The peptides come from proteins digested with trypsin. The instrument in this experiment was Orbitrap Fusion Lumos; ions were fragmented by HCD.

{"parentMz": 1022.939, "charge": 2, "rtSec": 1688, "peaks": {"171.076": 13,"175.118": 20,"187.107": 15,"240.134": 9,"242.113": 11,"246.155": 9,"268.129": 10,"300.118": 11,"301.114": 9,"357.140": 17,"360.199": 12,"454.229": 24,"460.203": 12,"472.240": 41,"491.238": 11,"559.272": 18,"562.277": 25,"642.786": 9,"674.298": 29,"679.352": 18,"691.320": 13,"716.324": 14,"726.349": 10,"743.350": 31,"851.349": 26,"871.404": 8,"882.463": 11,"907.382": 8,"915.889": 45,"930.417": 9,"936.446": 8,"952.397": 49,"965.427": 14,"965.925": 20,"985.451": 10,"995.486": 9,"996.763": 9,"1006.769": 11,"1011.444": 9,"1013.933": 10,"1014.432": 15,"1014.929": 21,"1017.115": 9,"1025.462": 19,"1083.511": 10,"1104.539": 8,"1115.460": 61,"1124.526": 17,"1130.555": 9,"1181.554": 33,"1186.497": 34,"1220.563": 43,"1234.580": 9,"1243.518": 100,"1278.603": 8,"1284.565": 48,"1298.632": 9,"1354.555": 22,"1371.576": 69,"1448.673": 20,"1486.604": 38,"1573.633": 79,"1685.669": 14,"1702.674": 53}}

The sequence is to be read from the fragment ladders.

The precursor ion (m/z 1022.939, charge 2+) has a neutral mass of 2043.863 Da.

Reading from the C-terminal end, the y series starts at water plus a proton (19.018):
y1 175.118: +156.100 = R
y2 246.155: +71.037 = A
y3 360.199: +114.044 = N
y4 491.238: +131.039 = M
y5 562.277: +71.039 = A
y6 691.320: +129.043 = E
y7 851.349: +160.029 = C(+57.02)
y8 952.397: +101.048 = T
y9 1115.460: +163.063 = Y
y10 1186.497: +71.037 = A
y11 1243.518: +57.021 = G
y12 1371.576: +128.058 = Q
y13 1486.604: +115.028 = D
y14 1573.633: +87.029 = S
y15 1702.674: +129.041 = E
Mass difference, last y ion to MH+: 342.20 = a gap consistent with R + W

The b ladder begins at 1.007 (a proton) and is read from the N-terminus:
b 472.240: +471.233 = an unread stretch
b 559.272: +87.032 = S
b 674.298: +115.026 = D
b 930.417: +256.119 = possibly Q + Q
b 1354.555: +424.138 = an unread stretch
b 1685.669: +331.114 = an unread stretch
Step from the final b ion to the whole peptide (MH+ - H2O): 341.19 = an unread stretch

So far the sequence reads [342.20 Da]ESDQGAYTC[+57.0215]EAMNAR, with masses in place of the unread parts.

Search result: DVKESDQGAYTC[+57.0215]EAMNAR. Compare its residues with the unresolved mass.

DVK weighs 342.190, for the gap of 342.20.
The whole peptide comes to 2043.863 Da, against 2043.863 measured.

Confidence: near certain, 99%
Annotation:
175.118  y1
246.155  y2
360.199  y3
491.238  y4
562.277  y5
691.320  y6
851.349  y7
952.397  y8
1115.460  y9
1186.497  y10
1243.518  y11
1371.576  y12
1486.604  y13
1573.633  y14
1702.674  y15
915.889  y16^2+
965.427  y17^2+
472.240  b4
559.272  b5
674.298  b6
930.417  b9
1354.555  b12
1685.669  b15
907.382  y16-17^2+
454.229  b4-18
187.107  a2
1013.933  p-18^2+
1014.432  p-17^2+
301.114  int. DQG
460.203  int. KESD
965.925  y17^2+ M+1
1014.929  p-17^2+ M+1